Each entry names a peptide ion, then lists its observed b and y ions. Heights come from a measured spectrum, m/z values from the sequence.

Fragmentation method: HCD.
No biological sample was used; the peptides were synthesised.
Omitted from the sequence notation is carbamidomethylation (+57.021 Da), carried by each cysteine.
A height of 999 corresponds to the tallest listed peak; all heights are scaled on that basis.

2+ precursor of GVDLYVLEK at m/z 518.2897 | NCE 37
147.113 446 y1+,
157.097 967 b2+,
272.124 738 b3+,
276.155 452 y2+,
389.239 999 y3+,
488.308 566 y4+,
651.371 646 y5+,
764.455 234 y6+,
879.482 658 y7+

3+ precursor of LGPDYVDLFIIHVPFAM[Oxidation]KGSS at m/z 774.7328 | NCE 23
171.113 95 b2+,
372.173 126 y7++,
378.198 54 y4+,
383.193 189 b4+,
420.700 101 y8++,
470.234 49 y9++,
525.234 38 y5+,
538.763 116 y10++,
546.256 153 b5+,
595.305 62 y11++,
596.271 37 y6+,
645.324 86 b6+,
651.847 135 y12++,
692.369 265 b12++,
725.382 105 y13++,
741.903 276 b13++,
760.351 47 b7+,
781.924 188 y14++,
839.437 541 y15++,
840.392 999 y8+,
863.964 39 b15++,
873.435 42 b8+,
888.971 822 y16++,
939.460 124 y9+,
970.503 466 y17++,
973.000 65 b17++,
1020.504 49 b9+,
1028.016 242 y18++,
1076.519 202 y10+,
1076.543 202 y19++,
1105.054 310 y20++,
1133.588 52 b10+

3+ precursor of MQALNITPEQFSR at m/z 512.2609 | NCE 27
260.106 69 b2+,
331.143 47 b3+,
382.190 504 y6++,
409.219 69 y3+,
432.714 46 y7++,
537.278 198 y4+,
558.270 260 b5+,
666.321 86 y5+,
671.354 219 b6+,
763.373 999 y6+,
772.402 36 b7+,
864.421 59 y7+

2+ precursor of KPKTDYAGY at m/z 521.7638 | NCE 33
182.081 999 y1+,
226.155 166 b2+,
239.103 842 y2+,
310.140 43 y3+,
354.250 45 b3+,
367.198 32 b6++,
431.227 57 b8++,
570.325 91 b5+,
733.388 283 b6+,
804.425 533 b7+,
817.373 58 y7+,
861.446 420 b8+,
914.425 349 y8+